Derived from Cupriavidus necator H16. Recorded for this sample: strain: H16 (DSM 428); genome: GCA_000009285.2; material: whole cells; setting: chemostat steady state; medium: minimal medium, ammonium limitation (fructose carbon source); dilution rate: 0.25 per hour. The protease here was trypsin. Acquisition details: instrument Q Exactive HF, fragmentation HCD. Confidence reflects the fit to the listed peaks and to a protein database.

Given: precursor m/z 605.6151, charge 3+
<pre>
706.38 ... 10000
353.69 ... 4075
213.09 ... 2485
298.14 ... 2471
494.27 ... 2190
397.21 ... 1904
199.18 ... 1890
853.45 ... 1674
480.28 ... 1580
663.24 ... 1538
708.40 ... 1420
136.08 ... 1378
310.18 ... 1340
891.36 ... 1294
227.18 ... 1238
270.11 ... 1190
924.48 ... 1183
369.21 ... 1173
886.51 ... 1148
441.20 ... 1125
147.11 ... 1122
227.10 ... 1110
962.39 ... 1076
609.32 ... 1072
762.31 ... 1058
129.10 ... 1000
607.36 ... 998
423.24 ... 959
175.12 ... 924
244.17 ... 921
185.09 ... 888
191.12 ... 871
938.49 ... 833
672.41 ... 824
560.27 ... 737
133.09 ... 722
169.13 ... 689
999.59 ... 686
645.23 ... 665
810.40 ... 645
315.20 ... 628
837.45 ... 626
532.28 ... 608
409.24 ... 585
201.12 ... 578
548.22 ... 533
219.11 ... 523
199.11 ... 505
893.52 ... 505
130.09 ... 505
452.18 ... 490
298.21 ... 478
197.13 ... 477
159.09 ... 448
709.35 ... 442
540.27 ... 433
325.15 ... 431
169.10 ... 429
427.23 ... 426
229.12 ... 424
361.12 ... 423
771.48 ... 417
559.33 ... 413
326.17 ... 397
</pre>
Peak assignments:
* 147.11 = y1
* 310.18 = y2
* 409.24 = y3
* 480.28 = y4
* 609.32 = y5
* 706.38 = y6
* 353.69 = y6(2+)
* 853.45 = y7
* 427.23 = y7(2+)
* 924.48 = y8
* 270.11 = b3
* 548.22 = b5
* 663.24 = b6
* 762.31 = b7
* 891.36 = b8
* 962.39 = b9
* 129.10 = y1-H2O
* 130.09 = y1-NH3
* 645.23 = b6-H2O
* 185.09 = PD-CO internal
* 191.12 = AF-CO internal
* 199.11 = PE-CO internal
* 201.12 = VE-CO internal
* 213.09 = PD internal
* 219.11 = AF internal
* 227.10 = PE internal
* 229.12 = VE internal
* 298.14 = PEA internal
* 397.21 = PEAV internal
* 560.27 = PEAVY internal
* 136.08 = imm Y
Peptide: GPDMFDVEAFPEAVYK - 99%
Calculated monoisotopic mass: 1813.8233 Da | Protein: Polyisoprenoid-binding protein (H16_A3121, Q0K725) | Observed mass: 1813.823 Da